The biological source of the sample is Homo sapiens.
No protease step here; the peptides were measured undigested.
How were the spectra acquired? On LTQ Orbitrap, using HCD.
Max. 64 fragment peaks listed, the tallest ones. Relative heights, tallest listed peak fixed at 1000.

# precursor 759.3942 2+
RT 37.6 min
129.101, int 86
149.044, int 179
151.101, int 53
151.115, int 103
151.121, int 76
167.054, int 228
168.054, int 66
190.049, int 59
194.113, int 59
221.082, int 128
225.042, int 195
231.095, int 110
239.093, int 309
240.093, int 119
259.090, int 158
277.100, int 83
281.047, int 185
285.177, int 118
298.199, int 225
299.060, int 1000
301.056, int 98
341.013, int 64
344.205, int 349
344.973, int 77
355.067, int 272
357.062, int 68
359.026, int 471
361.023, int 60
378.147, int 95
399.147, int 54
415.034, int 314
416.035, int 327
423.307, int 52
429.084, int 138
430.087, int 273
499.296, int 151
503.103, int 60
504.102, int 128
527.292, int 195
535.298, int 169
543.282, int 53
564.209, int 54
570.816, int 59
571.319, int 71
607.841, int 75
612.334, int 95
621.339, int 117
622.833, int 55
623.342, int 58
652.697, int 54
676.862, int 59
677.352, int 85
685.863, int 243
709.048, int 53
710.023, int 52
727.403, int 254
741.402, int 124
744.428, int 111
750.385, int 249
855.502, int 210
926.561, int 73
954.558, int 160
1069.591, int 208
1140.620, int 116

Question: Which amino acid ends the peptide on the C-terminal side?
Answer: That is glutamate (E).

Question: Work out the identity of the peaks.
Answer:
- y(2)-H2O, 259.090
- y(2), 277.100
- y(3), 378.147
- b(10)(2+), 535.298
- b(5), 543.282
- y(5), 564.209
- b(11)(2+), 570.816
- b(11)(2+)+i, 571.319
- b(12)-H2O(2+), 612.334
- b(12)(2+), 621.339
- y(11)(2+), 622.833
- y(11)(2+)+i, 623.342
- b(13)-NH3(2+), 677.352
- b(13)(2+), 685.863
- b(7), 727.403
- precursor-H2O(2+), 750.385
- b(8), 855.502
- a(9), 926.561
- b(9), 954.558
- b(10), 1069.591
- b(11), 1140.620

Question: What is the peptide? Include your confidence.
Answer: {"GSEIRLAKVDATEE": "99%"}

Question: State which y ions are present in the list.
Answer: y2, y3, y5 and y11.

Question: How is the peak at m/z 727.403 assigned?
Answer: The peak at m/z 727.403 is assigned to b(7), which represents the first 7 residues (GSEIRLA), charge 1+.

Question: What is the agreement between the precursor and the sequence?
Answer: Error +0.4 ppm vs. calculated m/z 759.3939.